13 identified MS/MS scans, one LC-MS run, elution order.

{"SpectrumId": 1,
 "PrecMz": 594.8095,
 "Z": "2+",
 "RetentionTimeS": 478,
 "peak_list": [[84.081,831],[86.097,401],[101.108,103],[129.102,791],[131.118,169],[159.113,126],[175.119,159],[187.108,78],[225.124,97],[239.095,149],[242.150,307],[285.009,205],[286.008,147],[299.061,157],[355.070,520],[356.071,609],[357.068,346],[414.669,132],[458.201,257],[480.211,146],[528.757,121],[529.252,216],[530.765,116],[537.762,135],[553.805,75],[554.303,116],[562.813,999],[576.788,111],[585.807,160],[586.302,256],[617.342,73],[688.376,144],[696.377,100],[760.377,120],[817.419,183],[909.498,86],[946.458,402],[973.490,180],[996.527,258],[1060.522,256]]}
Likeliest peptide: KSGGVTM[Oxidation]SHLR (highly likely)
Formula: C48H85N17O16S
Precursor error: -3.1 ppm
Neutral mass: 1187.604 Da
Interpreted peaks: 175.119 [y1], 760.377 [y6], 973.490 [y9], 1060.522 [y10], 530.765 [y10++], 696.377 [y6-CH4SO], 996.527 [y10-CH4SO], 101.108 [a1], 562.813 [precursor-CH4SO++], 585.807 [precursor-H2O++], 586.302 [precursor-NH3++], 84.081 [immonium K-NH3], 86.097 [immonium L/I]

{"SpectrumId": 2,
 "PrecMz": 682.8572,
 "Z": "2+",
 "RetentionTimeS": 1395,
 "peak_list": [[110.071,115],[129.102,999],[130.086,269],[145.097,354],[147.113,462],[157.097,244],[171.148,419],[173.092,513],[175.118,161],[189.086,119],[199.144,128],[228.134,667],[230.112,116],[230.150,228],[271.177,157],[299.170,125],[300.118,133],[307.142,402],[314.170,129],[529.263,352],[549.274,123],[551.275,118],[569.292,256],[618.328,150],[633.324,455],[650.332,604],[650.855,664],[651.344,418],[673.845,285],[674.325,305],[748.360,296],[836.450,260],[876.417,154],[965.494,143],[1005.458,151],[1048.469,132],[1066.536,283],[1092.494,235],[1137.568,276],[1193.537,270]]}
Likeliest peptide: VGAATETALKEM[Oxidation]K (almost certain)
Formula: C57H101N15O21S
Precursor error: -1.4 ppm
Neutral mass: 1363.700 Da
Interpreted peaks: 147.113 [y1], 836.450 [y7], 965.494 [y8], 1066.536 [y9], 1137.568 [y10], 569.292 [y10++], 633.324 [y12++], 157.097 [b2], 228.134 [b3], 299.170 [b4], 529.263 [b6], 130.086 [y1-NH3], 230.150 [y2-CH4SO], 129.102 [a2], 271.177 [a4], 650.855 [precursor-CH4SO++], 673.845 [precursor-H2O++]
Apparently also in the isolation window: TATSEQAQEIC[Carbamidomethyl]K [z=2] - 173.092 [b2], 307.142 [y2], 748.360 [y6], 876.417 [y7], 1005.458 [y8], 1092.494 [y9], 1193.537 [y10]

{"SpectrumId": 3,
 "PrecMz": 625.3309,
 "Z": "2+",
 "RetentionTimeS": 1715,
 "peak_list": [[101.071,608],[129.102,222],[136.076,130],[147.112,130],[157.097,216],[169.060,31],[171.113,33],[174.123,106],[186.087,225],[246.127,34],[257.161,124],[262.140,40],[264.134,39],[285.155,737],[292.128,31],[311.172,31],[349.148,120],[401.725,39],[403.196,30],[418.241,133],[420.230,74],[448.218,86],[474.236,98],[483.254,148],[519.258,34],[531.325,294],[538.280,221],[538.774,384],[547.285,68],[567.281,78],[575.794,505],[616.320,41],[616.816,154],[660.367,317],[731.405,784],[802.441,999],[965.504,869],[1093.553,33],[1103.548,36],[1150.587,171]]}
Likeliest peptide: VGQYAAEIRDK (almost certain)
Formula: C54H88N16O18
Precursor error: +0.8 ppm
Neutral mass: 1248.647 Da
Interpreted peaks: 147.112 [y1], 262.140 [y2], 418.241 [y3], 531.325 [y4], 660.367 [y5], 731.405 [y6], 802.441 [y7], 401.725 [y7++], 965.504 [y8], 483.254 [y8++], 1093.553 [y9], 547.285 [y9++], 1150.587 [y10], 575.794 [y10++], 157.097 [b2], 285.155 [b3], 448.218 [b4], 519.258 [b5], 1103.548 [b10], 538.280 [y9-H2O++], 538.774 [y9-NH3++], 567.281 [y10-NH3++], 129.102 [a2], 257.161 [a3], 616.320 [precursor-H2O++], 616.816 [precursor-NH3++], 186.087 [internal-GQ], 264.134 [internal-QY-CO], 292.128 [internal-QY], 349.148 [internal-GQY], 101.071 [immonium Q], 136.076 [immonium Y]

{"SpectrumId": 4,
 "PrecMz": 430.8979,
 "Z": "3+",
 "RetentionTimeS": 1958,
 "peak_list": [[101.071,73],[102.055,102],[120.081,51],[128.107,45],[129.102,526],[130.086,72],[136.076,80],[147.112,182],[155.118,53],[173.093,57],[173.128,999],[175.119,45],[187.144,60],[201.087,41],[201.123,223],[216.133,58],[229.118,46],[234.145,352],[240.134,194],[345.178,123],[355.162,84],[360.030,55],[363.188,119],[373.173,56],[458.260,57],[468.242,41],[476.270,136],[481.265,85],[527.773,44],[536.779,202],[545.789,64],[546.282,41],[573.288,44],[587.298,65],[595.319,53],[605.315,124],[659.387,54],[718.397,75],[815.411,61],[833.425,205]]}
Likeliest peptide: TVEKDIEIESK (almost certain)
Formula: C55H95N13O22
Precursor error: +0.3 ppm
Neutral mass: 1289.672 Da
Interpreted peaks: 147.112 [y1], 234.145 [y2], 363.188 [y3], 476.270 [y4], 605.315 [y5], 718.397 [y6], 833.425 [y7], 481.265 [y8++], 545.789 [y9++], 595.319 [y10++], 201.123 [b2], 458.260 [b4], 573.288 [b5], 815.411 [b7], 129.102 [y1-H2O], 130.086 [y1-NH3], 216.133 [y2-H2O], 345.178 [y3-H2O], 173.093 [y3-H2O++], 587.298 [y5-H2O], 536.779 [y9-H2O++], 173.128 [a2], 229.118 [internal-VE], 355.162 [internal-EKD-H2O], 373.173 [internal-EKD], 102.055 [immonium E]

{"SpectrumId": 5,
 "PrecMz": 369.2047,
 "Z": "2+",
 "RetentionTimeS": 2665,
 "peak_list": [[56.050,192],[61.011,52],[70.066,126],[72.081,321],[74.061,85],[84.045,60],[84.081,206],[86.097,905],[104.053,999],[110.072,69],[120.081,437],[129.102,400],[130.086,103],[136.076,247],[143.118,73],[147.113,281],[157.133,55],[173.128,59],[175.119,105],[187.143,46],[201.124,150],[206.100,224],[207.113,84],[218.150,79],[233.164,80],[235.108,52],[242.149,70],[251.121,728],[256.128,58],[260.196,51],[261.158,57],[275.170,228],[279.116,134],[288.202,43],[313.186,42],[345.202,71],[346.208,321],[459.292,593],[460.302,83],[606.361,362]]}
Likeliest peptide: MFLAGAK (almost certain)
Formula: C34H56N8O8S
Precursor error: +0.9 ppm
Neutral mass: 736.395 Da
Interpreted peaks: 147.113 [y1], 218.150 [y2], 275.170 [y3], 346.208 [y4], 459.292 [y5], 606.361 [y6], 279.116 [b2], 129.102 [y1-H2O], 130.086 [y1-NH3], 201.124 [y2-NH3], 251.121 [a2], 233.164 [internal-FL-CO], 242.149 [internal-LAG], 261.158 [internal-FL], 313.186 [internal-LAGA], 84.081 [immonium K-NH3], 86.097 [immonium L/I], 104.053 [immonium M], 120.081 [immonium F]

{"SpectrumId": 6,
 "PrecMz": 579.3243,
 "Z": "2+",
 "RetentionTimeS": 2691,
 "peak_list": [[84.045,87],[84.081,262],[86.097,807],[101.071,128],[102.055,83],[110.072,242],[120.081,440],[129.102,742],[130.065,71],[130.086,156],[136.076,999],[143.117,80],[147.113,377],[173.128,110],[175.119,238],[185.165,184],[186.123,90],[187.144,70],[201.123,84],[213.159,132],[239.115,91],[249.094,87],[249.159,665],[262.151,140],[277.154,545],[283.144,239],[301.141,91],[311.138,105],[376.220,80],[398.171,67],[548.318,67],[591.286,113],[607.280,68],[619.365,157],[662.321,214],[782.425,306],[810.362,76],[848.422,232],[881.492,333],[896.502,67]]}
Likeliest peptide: YLVYAAAMKK (almost certain)
Formula: C55H88N12O13S
Precursor error: +2.2 ppm
Neutral mass: 1156.634 Da
Interpreted peaks: 147.113 [y1], 548.318 [y5], 619.365 [y6], 782.425 [y7], 881.492 [y8], 277.154 [b2], 376.220 [b3], 129.102 [y1-H2O], 130.086 [y1-NH3], 249.159 [a2], 185.165 [internal-LV-CO], 213.159 [internal-LV], 84.081 [immonium K-NH3], 86.097 [immonium L/I], 136.076 [immonium Y]

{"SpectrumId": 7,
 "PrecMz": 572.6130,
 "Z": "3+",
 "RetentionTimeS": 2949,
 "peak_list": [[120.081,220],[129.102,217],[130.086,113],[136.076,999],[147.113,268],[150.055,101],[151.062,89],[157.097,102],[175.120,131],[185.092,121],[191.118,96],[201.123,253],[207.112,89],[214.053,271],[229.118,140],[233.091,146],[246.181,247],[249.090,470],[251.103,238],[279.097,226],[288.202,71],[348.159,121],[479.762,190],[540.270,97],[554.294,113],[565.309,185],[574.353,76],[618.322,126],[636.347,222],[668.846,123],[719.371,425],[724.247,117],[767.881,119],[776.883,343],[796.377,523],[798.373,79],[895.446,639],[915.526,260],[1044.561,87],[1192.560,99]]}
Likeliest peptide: YDTTQGRFDGTVEVK (almost certain)
Formula: C74H114N20O27
Precursor error: +0.5 ppm
Neutral mass: 1714.817 Da
Interpreted peaks: 147.113 [y1], 246.181 [y2], 554.294 [y10++], 618.322 [y11++], 668.846 [y12++], 719.371 [y13++], 776.883 [y14++], 279.097 [b2], 129.102 [y1-H2O], 130.086 [y1-NH3], 767.881 [y14-H2O++], 251.103 [a2], 201.123 [internal-TV], 229.118 [internal-VE], 120.081 [immonium F], 136.076 [immonium Y]
Apparently also in the isolation window: TM[Oxidation]VC[Carbamidomethyl]AGGYIR [z=2] - 175.120 [y1], 249.090 [b2], 288.202 [y2], 348.159 [b3], 565.309 [y5], 636.347 [y6], 796.377 [y7], 895.446 [y8]

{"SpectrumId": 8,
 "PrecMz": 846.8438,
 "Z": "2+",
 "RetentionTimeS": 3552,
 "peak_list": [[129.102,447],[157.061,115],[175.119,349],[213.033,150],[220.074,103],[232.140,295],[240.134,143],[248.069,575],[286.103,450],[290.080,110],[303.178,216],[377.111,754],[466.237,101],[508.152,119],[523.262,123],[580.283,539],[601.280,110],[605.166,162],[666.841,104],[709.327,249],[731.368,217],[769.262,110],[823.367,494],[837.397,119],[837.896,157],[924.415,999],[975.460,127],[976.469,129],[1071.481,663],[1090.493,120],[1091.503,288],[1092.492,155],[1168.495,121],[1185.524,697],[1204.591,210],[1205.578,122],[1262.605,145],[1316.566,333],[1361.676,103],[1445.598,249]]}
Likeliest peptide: SC[Carbamidomethyl]EMNFTNEGGYAGR (almost certain)
Formula: C68H101N21O26S2
Precursor error: +3.7 ppm
Neutral mass: 1691.673 Da
Interpreted peaks: 175.119 [y1], 232.140 [y2], 303.178 [y3], 466.237 [y4], 523.262 [y5], 580.283 [y6], 709.327 [y7], 823.367 [y8], 924.415 [y9], 1071.481 [y10], 1185.524 [y11], 1316.566 [y12], 1445.598 [y13], 248.069 [b2], 377.111 [b3], 508.152 [b4], 769.262 [b6], 1168.495 [y11-NH3], 605.166 [b5-NH3], 220.074 [a2], 290.080 [internal-C[Carbamidomethyl]E]

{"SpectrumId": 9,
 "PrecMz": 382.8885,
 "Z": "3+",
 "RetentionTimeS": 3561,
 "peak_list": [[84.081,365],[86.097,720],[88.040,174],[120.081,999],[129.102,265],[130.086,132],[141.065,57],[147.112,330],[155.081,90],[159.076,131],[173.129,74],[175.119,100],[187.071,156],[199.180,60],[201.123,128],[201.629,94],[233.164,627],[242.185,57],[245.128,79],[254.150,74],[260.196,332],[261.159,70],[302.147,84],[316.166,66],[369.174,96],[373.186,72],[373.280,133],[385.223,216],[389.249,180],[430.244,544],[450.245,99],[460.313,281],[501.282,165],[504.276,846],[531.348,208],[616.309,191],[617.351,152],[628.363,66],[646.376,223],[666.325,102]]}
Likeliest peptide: KGPFADASLLK (almost certain)
Formula: C53H87N13O15
Precursor error: -0.7 ppm
Neutral mass: 1145.644 Da
Interpreted peaks: 147.112 [y1], 260.196 [y2], 373.280 [y3], 460.313 [y4], 531.348 [y5], 646.376 [y6], 430.244 [b4], 501.282 [b5], 616.309 [b6], 129.102 [y1-H2O], 130.086 [y1-NH3], 242.185 [y2-H2O], 628.363 [y6-H2O], 141.065 [internal-AS-H2O], 155.081 [internal-GP], 159.076 [internal-AS], 173.129 [internal-SL-CO], 187.071 [internal-AD], 201.123 [internal-SL], 245.128 [internal-PF], 302.147 [internal-GPF], 316.166 [internal-PFA], 373.186 [internal-GPFA], 84.081 [immonium K-NH3], 86.097 [immonium L/I], 88.040 [immonium D], 120.081 [immonium F]

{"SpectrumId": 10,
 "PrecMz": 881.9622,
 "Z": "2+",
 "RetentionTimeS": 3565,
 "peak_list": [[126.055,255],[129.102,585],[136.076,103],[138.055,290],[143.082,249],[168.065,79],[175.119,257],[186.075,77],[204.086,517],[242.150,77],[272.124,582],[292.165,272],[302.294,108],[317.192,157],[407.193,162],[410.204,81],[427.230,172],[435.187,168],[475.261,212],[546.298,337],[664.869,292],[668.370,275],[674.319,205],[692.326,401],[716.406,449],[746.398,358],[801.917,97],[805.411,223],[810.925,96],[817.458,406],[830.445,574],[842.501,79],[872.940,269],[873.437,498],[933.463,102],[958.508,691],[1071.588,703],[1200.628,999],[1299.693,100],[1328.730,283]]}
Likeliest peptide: AAEYKELQNGIASAAAR (almost certain)
Formula: C75H123N23O26
Precursor error: +5.0 ppm
Neutral mass: 1761.910 Da
Interpreted peaks: 175.119 [y1], 317.192 [y3], 475.261 [y5], 546.298 [y6], 716.406 [y8], 830.445 [y9], 958.508 [y10], 1071.588 [y11], 1200.628 [y12], 1328.730 [y13], 664.869 [y13++], 746.398 [y14++], 810.925 [y15++], 143.082 [b2], 272.124 [b3], 435.187 [b4], 692.326 [b6], 805.411 [b7], 933.463 [b8], 801.917 [y15-H2O++], 674.319 [b6-H2O], 407.193 [a4], 872.940 [precursor-H2O++], 873.437 [precursor-NH3++], 242.150 [internal-LQ], 292.165 [internal-YK], 136.076 [immonium Y]

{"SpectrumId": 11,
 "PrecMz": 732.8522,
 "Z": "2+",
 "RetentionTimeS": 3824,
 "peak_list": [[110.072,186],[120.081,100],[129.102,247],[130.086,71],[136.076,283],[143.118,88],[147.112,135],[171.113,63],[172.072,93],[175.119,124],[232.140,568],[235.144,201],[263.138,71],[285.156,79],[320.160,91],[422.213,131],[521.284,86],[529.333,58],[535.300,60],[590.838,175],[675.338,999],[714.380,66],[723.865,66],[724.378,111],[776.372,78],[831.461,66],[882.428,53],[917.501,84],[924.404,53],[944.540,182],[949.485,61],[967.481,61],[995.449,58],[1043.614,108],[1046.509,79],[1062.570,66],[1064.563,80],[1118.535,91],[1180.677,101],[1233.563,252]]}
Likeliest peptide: DFRGVNPNAFDGR (almost certain)
Formula: C63H93N21O20
Precursor error: -0.5 ppm
Neutral mass: 1463.690 Da
Interpreted peaks: 175.119 [y1], 232.140 [y2], 776.372 [y7], 1046.509 [y10], 675.338 [y12++], 1118.535 [b10], 1233.563 [b11], 882.428 [b8-H2O], 120.081 [immonium F]
Apparently also in the isolation window: NGIHVIDLQQTVK [z=2] - 147.112 [y1], 172.072 [b2], 285.156 [b3], 422.213 [b4], 521.284 [b5], 831.461 [y7], 944.540 [y8], 1043.614 [y9]

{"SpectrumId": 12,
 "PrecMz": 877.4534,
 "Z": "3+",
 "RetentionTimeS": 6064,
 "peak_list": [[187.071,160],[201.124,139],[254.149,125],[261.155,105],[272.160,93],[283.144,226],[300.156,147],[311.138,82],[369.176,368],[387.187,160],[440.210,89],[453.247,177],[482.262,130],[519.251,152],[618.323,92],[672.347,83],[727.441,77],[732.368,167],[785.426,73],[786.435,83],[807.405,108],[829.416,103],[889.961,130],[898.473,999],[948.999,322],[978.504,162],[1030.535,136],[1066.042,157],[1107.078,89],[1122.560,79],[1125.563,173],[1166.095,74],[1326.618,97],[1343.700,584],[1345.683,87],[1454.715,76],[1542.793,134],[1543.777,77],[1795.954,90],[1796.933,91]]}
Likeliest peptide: DALSLAYTPGVAQPC[Carbamidomethyl]LEIQKDVNK (highly likely)
Formula: C115H188N30O38S
Precursor error: -1.4 ppm
Neutral mass: 2629.338 Da
Interpreted peaks: 261.155 [y2], 1343.700 [y11], 672.347 [y11++], 1542.793 [y13], 1795.954 [y16], 898.473 [y16++], 948.999 [y17++], 1030.535 [y18++], 1066.042 [y19++], 1166.095 [y21++], 187.071 [b2], 300.156 [b3], 387.187 [b4], 1454.715 [y12-NH3], 889.961 [y16-NH3++], 369.176 [b4-H2O], 482.262 [b5-H2O], 272.160 [a3], 201.124 [internal-LS], 254.149 [internal-PGV], 453.247 [internal-PGVAQ]

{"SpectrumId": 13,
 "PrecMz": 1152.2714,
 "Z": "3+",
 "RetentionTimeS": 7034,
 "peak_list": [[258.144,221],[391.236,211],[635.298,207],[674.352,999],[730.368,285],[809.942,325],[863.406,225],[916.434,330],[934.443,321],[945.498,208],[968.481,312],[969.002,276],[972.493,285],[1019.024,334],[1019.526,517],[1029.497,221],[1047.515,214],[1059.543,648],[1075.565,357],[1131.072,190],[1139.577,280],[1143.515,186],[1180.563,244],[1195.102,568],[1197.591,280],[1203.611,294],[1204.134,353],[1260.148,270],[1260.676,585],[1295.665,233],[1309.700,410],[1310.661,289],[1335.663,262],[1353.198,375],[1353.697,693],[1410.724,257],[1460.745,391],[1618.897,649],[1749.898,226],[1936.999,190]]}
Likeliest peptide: GLSFETLDAIQKLTGDM[Oxidation]PLVLHGGTGIPADMIK (highly likely)
Formula: C153H252N38O48S2
Precursor error: +1.0 ppm
Neutral mass: 3453.792 Da
Interpreted peaks: 391.236 [y3], 674.352 [y6], 945.498 [y9], 1059.543 [y11], 1309.700 [y13], 1618.897 [y16], 809.942 [y16++], 1410.724 [y27++], 258.144 [b3], 635.298 [b6], 863.406 [b8], 934.443 [b9], 1047.515 [b10], 730.368 [b7-H2O], 916.434 [b9-H2O], 1029.497 [b10-H2O], 1019.526 [a10]

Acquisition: The protease here was trypsin.